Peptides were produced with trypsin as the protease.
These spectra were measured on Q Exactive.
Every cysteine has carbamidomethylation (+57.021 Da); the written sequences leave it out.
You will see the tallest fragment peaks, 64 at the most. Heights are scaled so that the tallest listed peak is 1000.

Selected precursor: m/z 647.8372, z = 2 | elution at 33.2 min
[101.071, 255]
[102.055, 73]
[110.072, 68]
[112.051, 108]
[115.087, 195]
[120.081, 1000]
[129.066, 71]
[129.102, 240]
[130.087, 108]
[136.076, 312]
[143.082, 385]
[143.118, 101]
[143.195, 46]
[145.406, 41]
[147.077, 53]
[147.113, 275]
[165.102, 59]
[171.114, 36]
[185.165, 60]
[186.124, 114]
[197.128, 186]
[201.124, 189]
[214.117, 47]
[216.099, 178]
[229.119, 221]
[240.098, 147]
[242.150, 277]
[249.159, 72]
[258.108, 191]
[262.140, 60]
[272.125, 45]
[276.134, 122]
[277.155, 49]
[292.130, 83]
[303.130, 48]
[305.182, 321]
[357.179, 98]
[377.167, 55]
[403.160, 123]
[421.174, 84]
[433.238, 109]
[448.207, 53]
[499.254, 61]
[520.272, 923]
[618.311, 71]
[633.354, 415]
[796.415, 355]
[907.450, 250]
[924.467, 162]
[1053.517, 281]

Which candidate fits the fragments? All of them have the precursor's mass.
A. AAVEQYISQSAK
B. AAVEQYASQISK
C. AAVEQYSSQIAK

Answer: A

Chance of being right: 99%
Peak annotations: 147.113 y1; 305.182 y3; 433.238 y4; 520.272 y5; 633.354 y6; 796.415 y7; 924.467 y8; 1053.517 y9; 143.082 b2; 242.150 b3; 499.254 b5; 129.102 y1-H2O; 130.087 y1-NH3; 201.124 y2-NH3; 907.450 y8-NH3; 115.087 a2; 143.118 internal AV-CO; 171.114 internal AV; 216.099 internal SQ; 229.119 internal VE; 240.098 internal EQ-H2O; 249.159 internal YI-CO; 258.108 internal EQ; 277.155 internal YI; 292.130 internal QY; 303.130 internal SQS; 357.179 internal VEQ; 403.160 internal EQY-H2O; 421.174 internal EQY; 101.071 Imm-Q; 102.055 Imm-E; 136.076 Imm-Y